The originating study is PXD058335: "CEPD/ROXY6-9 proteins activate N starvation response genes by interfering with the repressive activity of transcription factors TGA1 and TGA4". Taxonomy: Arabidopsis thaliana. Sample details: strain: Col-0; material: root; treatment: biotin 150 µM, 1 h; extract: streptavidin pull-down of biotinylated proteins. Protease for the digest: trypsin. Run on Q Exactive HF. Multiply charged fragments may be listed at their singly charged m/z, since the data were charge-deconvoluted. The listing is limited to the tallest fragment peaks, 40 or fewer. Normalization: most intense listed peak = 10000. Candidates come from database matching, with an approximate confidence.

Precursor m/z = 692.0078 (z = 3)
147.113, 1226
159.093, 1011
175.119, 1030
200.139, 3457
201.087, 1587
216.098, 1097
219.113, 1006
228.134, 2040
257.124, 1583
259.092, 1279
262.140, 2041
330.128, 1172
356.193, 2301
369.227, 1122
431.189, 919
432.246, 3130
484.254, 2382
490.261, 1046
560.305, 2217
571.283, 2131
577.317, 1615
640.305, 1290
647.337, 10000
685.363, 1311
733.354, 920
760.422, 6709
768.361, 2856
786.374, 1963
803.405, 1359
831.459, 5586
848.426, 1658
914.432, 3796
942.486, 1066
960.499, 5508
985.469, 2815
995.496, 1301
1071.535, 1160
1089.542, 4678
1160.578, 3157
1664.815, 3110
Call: NLQQSSQQAEEALSQGLDK (0.99)
PTMs: none
Formula: C84H140N26O35
Theoretical neutral mass: 2072.9974 Da
Share of listed intensity explained: 83%
Bond coverage: 15 of 18
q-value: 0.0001
Measured neutral mass: 2073.002 Da
Order not shown by the fragments: N1-L2, S6-Q7, G16-L17
Peak assignments: y1 147.11; a2 200.14; internal-AE 201.09; internal-QS 216.10; b2 228.13; internal-QQ 257.12; internal-EE 259.09; y2 262.14; internal-AEE 330.13; b3 356.19; internal-QQSS 431.19; y4 432.25; b4 484.25; y5 560.31; b5 571.28; b6-H2O 640.31; y6 647.34; y7 760.42; b7-H2O 768.36; b7 786.37; y8 831.46; b8 914.43; y9-H2O 942.49; y9 960.50; b9 985.47; y10-H2O 1071.54; y10 1089.54; y11 1160.58